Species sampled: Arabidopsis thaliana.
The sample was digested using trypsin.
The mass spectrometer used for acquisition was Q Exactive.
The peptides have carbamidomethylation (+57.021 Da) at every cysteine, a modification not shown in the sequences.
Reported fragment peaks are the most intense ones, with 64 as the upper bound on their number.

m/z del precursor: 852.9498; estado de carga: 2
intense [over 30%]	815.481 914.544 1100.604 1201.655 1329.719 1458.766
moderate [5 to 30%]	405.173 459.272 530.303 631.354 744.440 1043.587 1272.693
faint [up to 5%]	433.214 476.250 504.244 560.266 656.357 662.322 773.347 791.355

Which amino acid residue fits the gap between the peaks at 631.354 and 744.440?
The gap comes to 113.086. The residue that fits is leucine or isoleucine (L/I), residue mass 113.084.

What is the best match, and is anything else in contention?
{"VFEGATGEVALTAGGGLR": 0.99}

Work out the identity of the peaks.
b4 at 433.21, y5 at 459.27, a5 at 476.25, b5 at 504.24, y6 at 530.30, y7 at 631.35, y15-H2O²⁺ at 656.36, b7 at 662.32, y8 at 744.44, b8-H2O at 773.35, b8 at 791.36, y9 at 815.48, y10 at 914.54, y11 at 1043.59, y12 at 1100.60, y13 at 1201.66, y14 at 1272.69, y15 at 1329.72, y16 at 1458.77

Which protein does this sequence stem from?
Tocopherol cyclase, chloroplastic (VTE1, Q94FY7), residues 309 to 326.